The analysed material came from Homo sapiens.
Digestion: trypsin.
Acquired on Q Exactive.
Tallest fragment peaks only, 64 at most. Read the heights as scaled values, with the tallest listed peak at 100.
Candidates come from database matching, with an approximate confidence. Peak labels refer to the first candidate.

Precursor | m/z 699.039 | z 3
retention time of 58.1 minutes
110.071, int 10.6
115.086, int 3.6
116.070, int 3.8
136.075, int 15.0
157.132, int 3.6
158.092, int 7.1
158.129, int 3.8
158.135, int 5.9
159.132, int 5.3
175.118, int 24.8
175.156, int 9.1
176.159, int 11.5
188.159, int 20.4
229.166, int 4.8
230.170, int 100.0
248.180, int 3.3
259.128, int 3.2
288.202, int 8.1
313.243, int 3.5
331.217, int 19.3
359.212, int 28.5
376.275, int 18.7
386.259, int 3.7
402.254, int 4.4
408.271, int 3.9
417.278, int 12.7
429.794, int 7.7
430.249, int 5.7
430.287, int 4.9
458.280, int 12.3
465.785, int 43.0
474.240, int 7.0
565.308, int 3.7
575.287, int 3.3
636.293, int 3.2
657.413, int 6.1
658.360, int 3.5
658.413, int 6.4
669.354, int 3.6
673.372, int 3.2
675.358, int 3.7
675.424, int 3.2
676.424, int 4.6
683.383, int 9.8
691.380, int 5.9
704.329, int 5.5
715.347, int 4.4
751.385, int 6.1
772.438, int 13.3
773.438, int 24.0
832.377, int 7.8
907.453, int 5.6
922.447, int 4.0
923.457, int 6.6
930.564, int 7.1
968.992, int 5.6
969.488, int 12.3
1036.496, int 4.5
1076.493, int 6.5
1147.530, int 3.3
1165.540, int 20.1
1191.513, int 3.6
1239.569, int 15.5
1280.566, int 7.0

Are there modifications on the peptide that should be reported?
Yes. What should be reported: a TMT 6/10/11-plex tag on the N-terminus, a TMT 6/10/11-plex tag on K3, deamidation on N4 and a TMT 6/10/11-plex tag on K9.

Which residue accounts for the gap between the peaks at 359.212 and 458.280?
Subtraction gives 99.068, which matches the residue mass of valine (V) (99.068).

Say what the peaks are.
- y4, 691.380
- y6, 907.453
- y7, 1036.496
- y8, 1165.540
- y9, 1280.566
- b1, 359.212
- b2, 458.280
- b3++, 408.271
- b4, 930.564
- b4++, 465.785
- y4-H2O, 673.372
- y8-H2O, 1147.530
- a1, 331.217
- a2, 430.287
- tag ion, 230.170

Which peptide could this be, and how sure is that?
[TMT6plex]-EVK[TMT6plex]N[Deamidated]EESEK[TMT6plex]EDA
Certainty: 0.99
Lower-ranked matches: none

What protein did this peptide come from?
Large ribosomal subunit protein uL1m (MRPL1, Q9BYD6), residues 314 to 325.

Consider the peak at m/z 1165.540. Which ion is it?
The ion y8 gives the peak at m/z 1165.540; it corresponds to the last 8 residues (EESEKEDA), charge 1+.